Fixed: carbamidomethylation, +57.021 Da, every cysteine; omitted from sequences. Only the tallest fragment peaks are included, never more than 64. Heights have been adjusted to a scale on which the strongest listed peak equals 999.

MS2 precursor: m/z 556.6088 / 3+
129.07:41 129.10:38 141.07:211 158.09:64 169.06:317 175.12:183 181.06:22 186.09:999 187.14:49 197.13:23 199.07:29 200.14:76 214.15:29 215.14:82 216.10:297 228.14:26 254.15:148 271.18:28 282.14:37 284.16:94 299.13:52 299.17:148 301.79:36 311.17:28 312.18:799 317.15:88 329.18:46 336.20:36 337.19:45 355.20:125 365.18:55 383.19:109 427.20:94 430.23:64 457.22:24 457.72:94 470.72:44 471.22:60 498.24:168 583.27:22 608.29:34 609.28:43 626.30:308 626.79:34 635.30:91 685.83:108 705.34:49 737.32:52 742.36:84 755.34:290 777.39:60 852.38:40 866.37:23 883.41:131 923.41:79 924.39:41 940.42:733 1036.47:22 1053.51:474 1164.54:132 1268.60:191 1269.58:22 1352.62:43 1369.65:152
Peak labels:
175.12: y1+
312.18: y2+
427.20: y3+
498.24: y4+
626.30: y5+
755.34: y6+
883.41: y7+
940.42: y8+
470.72: y8++
1053.51: y9+
1268.60: y11+
1369.65: y12+
457.22: y12+++
186.09: b2+
299.17: b3+
608.29: y5-H2O+
609.28: y5-NH3+
866.37: y7-NH3+
1164.54: y10-NH3+
1352.62: y12-NH3+
169.06: b2-NH3+
282.14: b3-NH3+
383.19: b4-NH3+
158.09: a2+
271.18: a3+
187.14: int. LT-CO
197.13: int. LT-H2O
200.14: int. NL-CO
215.14: int. LT
216.10: int. SQ
228.14: int. NL
299.13: int. TSQ-H2O
311.17: int. NLT-H2O
317.15: int. TSQ
329.18: int. NLT
430.23: int. LTSQ
Candidate peptides:
* ANLTSQLGQEQADHR	almost certain
Theoretical neutral mass: 1666.8023 Da; Precursor mass error: +1.4 ppm; Matched intensity: 78%; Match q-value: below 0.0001; Species: Sordaria macrospora; Observed mass: 1666.805 Da

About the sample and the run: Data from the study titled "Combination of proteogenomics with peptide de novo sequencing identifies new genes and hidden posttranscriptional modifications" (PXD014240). Organism of origin: Sordaria macrospora. Recorded for this sample: strain: R19027 (wild type); genotype: wild type; genome: PRJNA391581; material: mycelium; time: 7 days; medium: BMM liquid medium; method: trypsin digestion, pH 8. Protein cleavage by trypsin.